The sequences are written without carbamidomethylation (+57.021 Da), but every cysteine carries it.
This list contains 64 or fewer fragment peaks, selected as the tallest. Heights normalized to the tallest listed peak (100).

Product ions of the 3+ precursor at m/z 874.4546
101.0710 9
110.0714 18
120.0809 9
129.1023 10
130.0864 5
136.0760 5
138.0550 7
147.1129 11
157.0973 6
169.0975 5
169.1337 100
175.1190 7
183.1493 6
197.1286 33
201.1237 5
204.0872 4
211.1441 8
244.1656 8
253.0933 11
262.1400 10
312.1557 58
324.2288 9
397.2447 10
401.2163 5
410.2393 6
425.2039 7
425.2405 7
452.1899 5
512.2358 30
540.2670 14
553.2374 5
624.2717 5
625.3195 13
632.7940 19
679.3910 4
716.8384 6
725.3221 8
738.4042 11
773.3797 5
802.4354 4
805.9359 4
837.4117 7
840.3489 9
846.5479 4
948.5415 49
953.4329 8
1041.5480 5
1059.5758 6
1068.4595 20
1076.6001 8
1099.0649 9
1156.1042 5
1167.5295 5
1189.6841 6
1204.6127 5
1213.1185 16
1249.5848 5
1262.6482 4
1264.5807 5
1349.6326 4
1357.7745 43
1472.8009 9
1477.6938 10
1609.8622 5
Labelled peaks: {"y1": 147.1129, "y2": 262.1400, "y3": 425.2039, "y4": 512.2358, "y5": 625.3195, "y6": 738.4042, "y8": 948.5415, "y9": 1076.6001, "y10": 1189.6841, "y12": 1357.7745, "y12 2+": 679.3910, "y13": 1472.8009, "y14": 1609.8622, "y19 2+": 1041.5480, "y22 2+": 1213.1185, "y23 2+": 1262.6482, "b2": 197.1286, "b3": 312.1557, "b4": 425.2405, "b5": 540.2670, "b12": 1264.5807, "b12 2+": 632.7940, "b14 2+": 716.8384, "b15 2+": 773.3797, "b16 2+": 837.4117, "y1-H2O": 129.1023, "y1-NH3": 130.0864, "y9-NH3": 1059.5758, "y22-NH3 2+": 1204.6127, "a2": 169.1337, "a4": 397.2447, "int. PA": 169.0975, "int. PL-CO": 183.1493, "int. IS": 201.1237, "int. PL": 211.1441, "int. HD": 253.0933, "int. PLL": 324.2288, "int. PALQ": 410.2393, "int. AQHD": 452.1899, "Q immonium": 101.0710, "H immonium": 110.0714, "Y immonium": 136.0760}
Peptide call: PVDIDTATAQHDPALQPLLISYDK, probability 0.99
Modified residues: none | Formula: C117H185N29O39 | Error: +1.3 ppm | Share of listed intensity explained: 80% | Bond coverage: 17 of 23 | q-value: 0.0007

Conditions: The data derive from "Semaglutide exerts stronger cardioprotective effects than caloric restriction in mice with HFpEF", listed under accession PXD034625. Material from Mus musculus was analysed. Sample details: material: blood plasma. For digestion, trypsin was used. Fragmentation method: HCD.